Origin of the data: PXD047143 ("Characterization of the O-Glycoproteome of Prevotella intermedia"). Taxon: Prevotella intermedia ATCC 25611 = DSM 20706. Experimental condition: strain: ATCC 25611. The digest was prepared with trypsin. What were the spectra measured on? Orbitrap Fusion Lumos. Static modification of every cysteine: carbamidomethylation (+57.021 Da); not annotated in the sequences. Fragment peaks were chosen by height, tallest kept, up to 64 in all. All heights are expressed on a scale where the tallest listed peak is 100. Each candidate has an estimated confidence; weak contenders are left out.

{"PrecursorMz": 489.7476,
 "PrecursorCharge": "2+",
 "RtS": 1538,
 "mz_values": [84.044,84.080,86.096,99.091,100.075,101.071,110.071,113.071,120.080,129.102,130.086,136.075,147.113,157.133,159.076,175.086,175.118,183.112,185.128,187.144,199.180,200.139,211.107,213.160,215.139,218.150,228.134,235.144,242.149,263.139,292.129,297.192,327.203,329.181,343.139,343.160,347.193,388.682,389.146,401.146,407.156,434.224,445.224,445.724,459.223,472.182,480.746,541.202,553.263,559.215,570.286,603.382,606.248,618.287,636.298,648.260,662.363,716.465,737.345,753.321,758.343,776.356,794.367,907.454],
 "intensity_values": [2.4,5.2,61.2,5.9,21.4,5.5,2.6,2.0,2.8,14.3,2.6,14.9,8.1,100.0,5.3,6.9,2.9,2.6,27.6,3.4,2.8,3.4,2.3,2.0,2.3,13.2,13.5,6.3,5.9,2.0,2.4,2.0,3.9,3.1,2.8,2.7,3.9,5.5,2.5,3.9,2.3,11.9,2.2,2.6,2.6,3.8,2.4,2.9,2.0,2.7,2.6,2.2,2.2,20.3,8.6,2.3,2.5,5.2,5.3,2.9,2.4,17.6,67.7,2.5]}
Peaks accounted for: 147.113 -> y1 +K, 218.150 -> y2 +A, 347.193 -> y3 +E, 434.224 -> y4 +S, 636.298 -> y5 +W[+15.9949], 737.345 -> y6 +T, 794.367 -> y7 +G, 907.454 -> y8 +L, 185.128 -> b2 +AL, 242.149 -> b3 +G, 129.102 -> y1-H2O, 130.086 -> y1-NH3, 200.139 -> y2-H2O, 329.181 -> y3-H2O, 618.287 -> y5-H2O, 776.356 -> y7-H2O, 388.682 -> y7-H2O^2+, 445.224 -> y8-H2O^2+, 157.133 -> a2, 480.746 -> precursor-H2O^2+, 159.076 -> int GT, 84.044 -> immonium E-H2O, 84.080 -> immonium K-NH3, 86.096 -> immonium L/I
Best hit: ALGTW[+15.9949]SEAK
Reliability: probable
Mods: oxidation on W5
Calculated mass: 977.4818 Da
Error: -1.2 ppm
Backbone bonds with an ion: 8 of 8
Order not shown by the fragments: none